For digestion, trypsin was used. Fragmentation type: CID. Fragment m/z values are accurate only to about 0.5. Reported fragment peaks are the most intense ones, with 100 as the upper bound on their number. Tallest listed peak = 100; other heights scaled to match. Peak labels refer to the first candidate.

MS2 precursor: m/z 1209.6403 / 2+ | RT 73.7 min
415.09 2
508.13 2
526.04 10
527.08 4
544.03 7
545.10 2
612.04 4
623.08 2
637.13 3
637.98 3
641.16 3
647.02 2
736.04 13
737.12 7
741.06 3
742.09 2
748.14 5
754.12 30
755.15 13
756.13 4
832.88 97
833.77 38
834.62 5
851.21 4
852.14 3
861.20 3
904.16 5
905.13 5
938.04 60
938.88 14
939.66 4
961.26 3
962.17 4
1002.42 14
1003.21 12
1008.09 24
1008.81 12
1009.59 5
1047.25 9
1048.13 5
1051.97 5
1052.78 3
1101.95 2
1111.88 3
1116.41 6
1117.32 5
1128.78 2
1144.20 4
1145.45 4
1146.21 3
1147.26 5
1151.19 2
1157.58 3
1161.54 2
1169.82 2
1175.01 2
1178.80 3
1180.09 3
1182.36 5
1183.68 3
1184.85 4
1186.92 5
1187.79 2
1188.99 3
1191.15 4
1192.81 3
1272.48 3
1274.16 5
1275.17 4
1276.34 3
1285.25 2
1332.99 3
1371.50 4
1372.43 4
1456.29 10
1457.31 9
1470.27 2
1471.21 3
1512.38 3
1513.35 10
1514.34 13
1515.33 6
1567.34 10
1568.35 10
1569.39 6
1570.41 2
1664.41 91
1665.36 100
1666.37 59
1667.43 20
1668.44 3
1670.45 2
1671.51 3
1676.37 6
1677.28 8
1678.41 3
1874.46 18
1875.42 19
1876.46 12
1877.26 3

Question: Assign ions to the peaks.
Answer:
mz,ion
415.09,b4
526.04,b5-H2O
527.08,b5-H2O+i
544.03,b5
545.10,b5+i
623.08,b6-H2O
641.16,b6
647.02,y5
736.04,b7-H2O or y13(2+)
748.14,y6
754.12,b7
755.15,b7+i
832.88,y15(2+)
851.21,b8
861.20,y7
938.04,y17(2+)
1002.42,y18(2+)
1047.25,y9
1048.13,y9+i
1272.48,b12
1371.50,b13
1372.43,b13+i
1567.34,y14
1568.35,y14+i
1664.41,y15
1665.36,y15+i

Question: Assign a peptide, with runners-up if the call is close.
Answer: SVEVEPLPPPVQVGEITEEELK (high, 99%)

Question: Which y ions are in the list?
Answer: y5, y6, y7, y9, y14, y15, y17 and y18.

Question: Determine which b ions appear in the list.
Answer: b4, b5, b6, b7, b8, b12 and b13.